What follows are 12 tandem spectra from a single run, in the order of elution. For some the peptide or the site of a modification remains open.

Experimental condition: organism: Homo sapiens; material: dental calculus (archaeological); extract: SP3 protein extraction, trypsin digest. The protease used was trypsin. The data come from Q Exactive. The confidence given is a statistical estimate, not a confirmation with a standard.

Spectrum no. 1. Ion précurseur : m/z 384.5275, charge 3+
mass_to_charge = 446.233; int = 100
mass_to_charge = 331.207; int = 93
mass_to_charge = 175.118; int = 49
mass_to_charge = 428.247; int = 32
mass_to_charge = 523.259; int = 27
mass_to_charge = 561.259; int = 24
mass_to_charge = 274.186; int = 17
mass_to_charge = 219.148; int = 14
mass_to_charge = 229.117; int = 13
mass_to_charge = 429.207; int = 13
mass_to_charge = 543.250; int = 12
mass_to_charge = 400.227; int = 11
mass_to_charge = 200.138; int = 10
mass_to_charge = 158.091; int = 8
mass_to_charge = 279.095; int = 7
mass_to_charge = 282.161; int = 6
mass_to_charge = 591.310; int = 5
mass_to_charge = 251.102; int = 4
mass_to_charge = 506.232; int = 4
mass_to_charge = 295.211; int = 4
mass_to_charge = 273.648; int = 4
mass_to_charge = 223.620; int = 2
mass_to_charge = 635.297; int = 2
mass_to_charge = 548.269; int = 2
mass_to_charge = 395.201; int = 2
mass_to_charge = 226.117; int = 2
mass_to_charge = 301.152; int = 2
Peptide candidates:
* PRM[Oxidation]FGTDGVR | 0.80
* something else | 0.20
Fragment annotation: 158.091 -> y1-NH3, 175.118 -> y1, 223.620 -> y4²⁺, 274.186 -> y2, 331.207 -> y3, 429.207 -> y4-NH3, 446.233 -> y4

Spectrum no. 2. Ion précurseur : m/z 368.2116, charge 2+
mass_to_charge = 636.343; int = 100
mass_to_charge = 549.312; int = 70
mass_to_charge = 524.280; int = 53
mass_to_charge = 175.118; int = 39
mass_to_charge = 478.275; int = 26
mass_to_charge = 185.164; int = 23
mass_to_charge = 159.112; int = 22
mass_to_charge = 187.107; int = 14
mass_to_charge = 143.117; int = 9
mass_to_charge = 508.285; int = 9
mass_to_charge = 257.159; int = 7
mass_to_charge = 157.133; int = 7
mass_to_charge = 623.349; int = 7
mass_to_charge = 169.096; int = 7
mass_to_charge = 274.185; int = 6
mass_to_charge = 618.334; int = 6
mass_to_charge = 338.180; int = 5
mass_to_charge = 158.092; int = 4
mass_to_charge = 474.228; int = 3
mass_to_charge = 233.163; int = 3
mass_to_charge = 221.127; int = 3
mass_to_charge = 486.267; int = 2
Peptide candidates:
* VSAGFVR | 0.85
* something else | 0.15
Fragment annotation: 158.092 -> y1-NH3, 159.112 -> a2, 169.096 -> b2-H2O, 175.118 -> y1, 187.107 -> b2, 257.159 -> y2-NH3, 274.185 -> y2, 478.275 -> y4, 549.312 -> y5, 618.334 -> y6-H2O, 636.343 -> y6

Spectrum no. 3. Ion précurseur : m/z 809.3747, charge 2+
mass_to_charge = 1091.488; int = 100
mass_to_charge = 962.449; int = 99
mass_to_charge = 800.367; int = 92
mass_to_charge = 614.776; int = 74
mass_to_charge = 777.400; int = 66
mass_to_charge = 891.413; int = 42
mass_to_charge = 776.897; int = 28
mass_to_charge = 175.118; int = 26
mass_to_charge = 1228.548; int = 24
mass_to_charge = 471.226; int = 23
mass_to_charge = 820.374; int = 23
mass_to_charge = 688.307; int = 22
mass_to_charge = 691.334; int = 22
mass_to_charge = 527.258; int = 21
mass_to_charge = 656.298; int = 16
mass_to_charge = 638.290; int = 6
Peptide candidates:
* ELFHEAAETAEQSR | 0.90
Fragment annotation: 175.118 -> y1, 527.258 -> b4, 614.776 -> b11²⁺, 638.290 -> b5-H2O, 656.298 -> b5, 688.307 -> y12²⁺, 691.334 -> y6, 800.367 -> parent-H2O²⁺, 820.374 -> y7, 891.413 -> y8, 962.449 -> y9, 1091.488 -> y10, 1228.548 -> b11

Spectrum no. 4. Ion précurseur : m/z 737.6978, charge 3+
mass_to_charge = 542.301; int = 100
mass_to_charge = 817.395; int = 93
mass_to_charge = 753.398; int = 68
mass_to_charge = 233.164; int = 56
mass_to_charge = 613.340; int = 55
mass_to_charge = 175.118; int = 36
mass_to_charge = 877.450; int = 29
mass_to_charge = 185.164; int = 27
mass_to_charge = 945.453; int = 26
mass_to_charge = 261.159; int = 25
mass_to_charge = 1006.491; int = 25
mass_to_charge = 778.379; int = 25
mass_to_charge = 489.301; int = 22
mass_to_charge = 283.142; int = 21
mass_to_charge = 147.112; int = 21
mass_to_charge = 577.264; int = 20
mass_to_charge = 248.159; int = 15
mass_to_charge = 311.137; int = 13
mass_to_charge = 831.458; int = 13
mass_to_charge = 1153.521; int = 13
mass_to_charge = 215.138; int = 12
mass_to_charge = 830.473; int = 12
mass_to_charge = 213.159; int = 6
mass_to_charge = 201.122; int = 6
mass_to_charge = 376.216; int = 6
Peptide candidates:
* GVQHQLDVEM[Oxidation]LQGM[Oxidation]APAQAR | 0.90
Fragment annotation: 175.118 -> y1, 542.301 -> y5, 577.264 -> b10²⁺, 613.340 -> y6, 753.398 -> y8-CH4SO, 778.379 -> b7, 817.395 -> y8, 877.450 -> b8, 945.453 -> y9, 1006.491 -> b9, 1153.521 -> b10

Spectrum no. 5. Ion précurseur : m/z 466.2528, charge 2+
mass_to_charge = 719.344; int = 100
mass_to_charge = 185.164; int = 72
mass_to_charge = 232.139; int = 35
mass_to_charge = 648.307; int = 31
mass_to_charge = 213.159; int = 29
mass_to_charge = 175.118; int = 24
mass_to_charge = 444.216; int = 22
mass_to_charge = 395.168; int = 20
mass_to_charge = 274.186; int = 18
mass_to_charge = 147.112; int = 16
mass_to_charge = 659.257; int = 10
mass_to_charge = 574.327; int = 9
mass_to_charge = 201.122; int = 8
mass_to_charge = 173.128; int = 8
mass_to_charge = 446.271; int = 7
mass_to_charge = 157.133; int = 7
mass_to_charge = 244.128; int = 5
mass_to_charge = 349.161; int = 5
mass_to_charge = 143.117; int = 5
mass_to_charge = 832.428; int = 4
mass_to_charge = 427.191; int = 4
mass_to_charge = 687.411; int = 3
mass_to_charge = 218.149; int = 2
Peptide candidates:
* VLAGFPDGR | 0.95
Fragment annotation: 175.118 -> y1, 185.164 -> a2, 213.159 -> b2, 232.139 -> y2, 427.191 -> y4-NH3, 444.216 -> y4, 648.307 -> y6, 719.344 -> y7, 832.428 -> y8

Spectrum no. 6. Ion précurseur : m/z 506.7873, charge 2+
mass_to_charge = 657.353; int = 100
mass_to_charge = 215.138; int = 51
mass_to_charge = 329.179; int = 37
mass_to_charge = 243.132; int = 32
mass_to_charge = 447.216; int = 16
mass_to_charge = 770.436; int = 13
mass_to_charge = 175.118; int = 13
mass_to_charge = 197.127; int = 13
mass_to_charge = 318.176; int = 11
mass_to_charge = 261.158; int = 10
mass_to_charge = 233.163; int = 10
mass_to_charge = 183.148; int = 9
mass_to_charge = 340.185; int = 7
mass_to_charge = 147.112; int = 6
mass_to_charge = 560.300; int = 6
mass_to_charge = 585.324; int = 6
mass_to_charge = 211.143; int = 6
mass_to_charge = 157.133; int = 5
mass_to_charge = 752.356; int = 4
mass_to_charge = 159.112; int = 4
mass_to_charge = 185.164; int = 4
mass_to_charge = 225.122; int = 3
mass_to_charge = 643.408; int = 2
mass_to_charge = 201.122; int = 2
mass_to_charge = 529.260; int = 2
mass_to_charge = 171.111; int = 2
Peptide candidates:
* EIIPLEGNK | 0.99
Fragment annotation: 147.112 -> y1, 183.148 -> int(IP-CO), 211.143 -> int(IP), 215.138 -> a2, 225.122 -> b2-H2O, 243.132 -> b2, 318.176 -> y3, 329.179 -> y6²⁺, 340.185 -> int(PLE), 447.216 -> y4, 560.300 -> y5, 657.353 -> y6, 770.436 -> y7

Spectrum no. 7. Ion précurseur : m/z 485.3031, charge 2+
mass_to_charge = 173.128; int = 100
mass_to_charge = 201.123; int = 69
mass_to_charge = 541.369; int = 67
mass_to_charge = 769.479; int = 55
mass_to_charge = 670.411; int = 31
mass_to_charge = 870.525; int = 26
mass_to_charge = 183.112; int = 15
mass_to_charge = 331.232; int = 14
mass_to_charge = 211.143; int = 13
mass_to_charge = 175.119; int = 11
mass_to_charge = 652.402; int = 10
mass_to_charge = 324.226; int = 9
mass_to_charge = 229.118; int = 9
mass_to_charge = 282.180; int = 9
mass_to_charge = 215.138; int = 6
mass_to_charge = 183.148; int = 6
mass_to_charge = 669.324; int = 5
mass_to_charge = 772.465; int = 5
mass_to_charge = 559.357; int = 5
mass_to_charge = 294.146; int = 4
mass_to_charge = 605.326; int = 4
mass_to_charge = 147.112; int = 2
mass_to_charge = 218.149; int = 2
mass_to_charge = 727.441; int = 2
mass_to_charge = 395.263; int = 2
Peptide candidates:
* VTVEPILAK | 0.99
Fragment annotation: 147.112 -> y1, 173.128 -> a2, 183.112 -> b2-H2O, 183.148 -> int(PI-CO), 201.123 -> b2, 211.143 -> int(PI), 218.149 -> y2, 229.118 -> int(VE), 282.180 -> b3-H2O, 324.226 -> int(PIL), 331.232 -> y3, 395.263 -> int(PILA), 541.369 -> y5, 652.402 -> y6-H2O, 670.411 -> y6, 769.479 -> y7, 870.525 -> y8

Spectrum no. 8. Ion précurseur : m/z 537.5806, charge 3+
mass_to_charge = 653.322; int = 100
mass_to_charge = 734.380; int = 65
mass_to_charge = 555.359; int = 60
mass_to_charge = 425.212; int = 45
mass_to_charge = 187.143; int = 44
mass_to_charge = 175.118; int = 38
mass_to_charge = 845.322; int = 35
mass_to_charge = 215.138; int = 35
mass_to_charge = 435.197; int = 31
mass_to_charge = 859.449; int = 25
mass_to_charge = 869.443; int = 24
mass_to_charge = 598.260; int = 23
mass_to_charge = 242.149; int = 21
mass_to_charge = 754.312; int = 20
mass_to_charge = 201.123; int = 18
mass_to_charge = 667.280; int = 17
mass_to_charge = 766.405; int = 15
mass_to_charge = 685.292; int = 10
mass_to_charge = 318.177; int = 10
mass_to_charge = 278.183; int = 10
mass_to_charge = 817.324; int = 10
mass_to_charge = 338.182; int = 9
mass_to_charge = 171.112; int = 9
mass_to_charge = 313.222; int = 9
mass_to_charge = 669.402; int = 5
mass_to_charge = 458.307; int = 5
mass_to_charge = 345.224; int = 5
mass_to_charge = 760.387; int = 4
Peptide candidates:
* RYDYSC[Carbamidomethyl]IDLYSR | 0.99
Fragment annotation: 175.118 -> y1, 425.212 -> y3, 435.197 -> b3, 598.260 -> b4, 653.322 -> y5, 667.280 -> b5-H2O, 685.292 -> b5, 766.405 -> y6, 817.324 -> a6, 845.322 -> b6

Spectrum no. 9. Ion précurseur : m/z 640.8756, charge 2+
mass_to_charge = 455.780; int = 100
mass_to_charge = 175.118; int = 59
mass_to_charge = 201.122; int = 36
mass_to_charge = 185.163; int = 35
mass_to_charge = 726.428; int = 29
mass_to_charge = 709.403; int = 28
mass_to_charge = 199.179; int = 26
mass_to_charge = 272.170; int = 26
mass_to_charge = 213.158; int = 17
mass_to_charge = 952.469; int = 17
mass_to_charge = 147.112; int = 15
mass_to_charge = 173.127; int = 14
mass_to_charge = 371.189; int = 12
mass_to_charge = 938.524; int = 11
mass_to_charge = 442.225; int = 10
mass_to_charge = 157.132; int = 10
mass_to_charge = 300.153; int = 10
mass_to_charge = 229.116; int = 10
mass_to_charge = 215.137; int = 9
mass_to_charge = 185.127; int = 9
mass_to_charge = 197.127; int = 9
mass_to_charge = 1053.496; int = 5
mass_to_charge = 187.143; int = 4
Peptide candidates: not identified

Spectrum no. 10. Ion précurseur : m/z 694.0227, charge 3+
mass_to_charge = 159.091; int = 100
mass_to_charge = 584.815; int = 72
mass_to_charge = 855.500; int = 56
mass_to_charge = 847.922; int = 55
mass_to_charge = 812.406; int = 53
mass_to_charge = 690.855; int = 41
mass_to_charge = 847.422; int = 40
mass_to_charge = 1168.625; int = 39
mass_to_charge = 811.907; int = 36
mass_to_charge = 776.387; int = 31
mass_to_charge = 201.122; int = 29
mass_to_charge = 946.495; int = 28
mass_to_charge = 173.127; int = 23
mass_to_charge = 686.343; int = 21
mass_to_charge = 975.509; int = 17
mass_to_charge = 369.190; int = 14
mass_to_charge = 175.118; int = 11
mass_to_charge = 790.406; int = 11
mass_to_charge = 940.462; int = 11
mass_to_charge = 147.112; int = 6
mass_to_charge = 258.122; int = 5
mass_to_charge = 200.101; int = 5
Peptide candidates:
* VTWAAGNPDPTDPDRNLLK | 0.90
Fragment annotation: 147.112 -> y1, 159.091 -> imm(W), 173.127 -> a2, 200.101 -> int(AAG), 201.122 -> b2, 258.122 -> int(WA), 369.190 -> b3-H2O, 584.815 -> y10²⁺, 690.855 -> y12²⁺, 776.387 -> y14²⁺, 811.907 -> y15²⁺, 812.406 -> y15²⁺ isotope, 847.422 -> y16²⁺, 847.922 -> y16²⁺ isotope, 855.500 -> y7, 940.462 -> y17²⁺, 1168.625 -> y10

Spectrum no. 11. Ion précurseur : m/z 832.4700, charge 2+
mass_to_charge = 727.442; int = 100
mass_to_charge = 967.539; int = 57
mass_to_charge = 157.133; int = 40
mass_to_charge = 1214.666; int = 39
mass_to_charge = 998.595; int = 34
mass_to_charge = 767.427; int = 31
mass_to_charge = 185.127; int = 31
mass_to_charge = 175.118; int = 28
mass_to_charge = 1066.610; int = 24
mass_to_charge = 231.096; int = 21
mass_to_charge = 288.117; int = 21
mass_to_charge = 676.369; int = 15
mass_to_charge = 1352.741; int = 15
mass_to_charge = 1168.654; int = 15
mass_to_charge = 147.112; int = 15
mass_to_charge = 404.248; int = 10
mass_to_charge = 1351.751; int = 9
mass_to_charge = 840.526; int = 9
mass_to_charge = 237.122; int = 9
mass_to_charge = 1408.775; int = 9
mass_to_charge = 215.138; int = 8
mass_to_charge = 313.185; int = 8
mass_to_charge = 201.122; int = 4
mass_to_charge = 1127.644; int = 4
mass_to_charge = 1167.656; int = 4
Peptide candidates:
* AIAGPSTVTVYTVGTVK | 0.99
Fragment annotation: 147.112 -> y1, 157.133 -> a2, 185.127 -> b2, 201.122 -> int(TV), 313.185 -> b4, 404.248 -> y4, 676.369 -> y13²⁺, 767.427 -> y7, 967.539 -> y9, 1066.610 -> y10, 1167.656 -> y11, 1351.751 -> y13

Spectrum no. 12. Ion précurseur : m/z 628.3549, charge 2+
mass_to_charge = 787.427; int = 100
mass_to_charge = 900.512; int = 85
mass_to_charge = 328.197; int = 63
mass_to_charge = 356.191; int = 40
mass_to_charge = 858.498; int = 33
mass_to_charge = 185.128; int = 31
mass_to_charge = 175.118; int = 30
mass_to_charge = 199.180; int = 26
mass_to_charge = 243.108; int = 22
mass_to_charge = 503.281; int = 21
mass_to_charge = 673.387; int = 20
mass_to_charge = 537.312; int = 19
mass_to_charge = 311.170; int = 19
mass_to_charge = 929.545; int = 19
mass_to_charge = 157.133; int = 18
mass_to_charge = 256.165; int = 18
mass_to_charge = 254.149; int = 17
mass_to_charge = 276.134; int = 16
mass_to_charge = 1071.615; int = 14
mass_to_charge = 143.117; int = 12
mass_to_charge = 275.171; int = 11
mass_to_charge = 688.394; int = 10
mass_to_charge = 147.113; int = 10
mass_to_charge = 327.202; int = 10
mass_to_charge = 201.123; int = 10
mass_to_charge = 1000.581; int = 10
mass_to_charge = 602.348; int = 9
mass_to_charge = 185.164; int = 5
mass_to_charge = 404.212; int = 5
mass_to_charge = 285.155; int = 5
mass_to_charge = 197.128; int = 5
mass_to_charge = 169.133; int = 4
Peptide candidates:
* GGAGLINAVVEGAK | 0.99
Fragment annotation: 147.113 -> y1, 201.123 -> y2-NH3, 243.108 -> b4, 275.171 -> y3, 285.155 -> int(NAV), 328.197 -> a5, 356.191 -> b5, 404.212 -> y4, 503.281 -> y5, 602.348 -> y6, 673.387 -> y7, 787.427 -> y8, 900.512 -> y9
Looks chimeric with: ALAAAGLEVTAIR (2+), giving 175.118 -> y1, 185.128 -> b2, 256.165 -> b3, 327.202 -> b4, 688.394 -> y6, 858.498 -> y8, 1000.581 -> y10, 1071.615 -> y11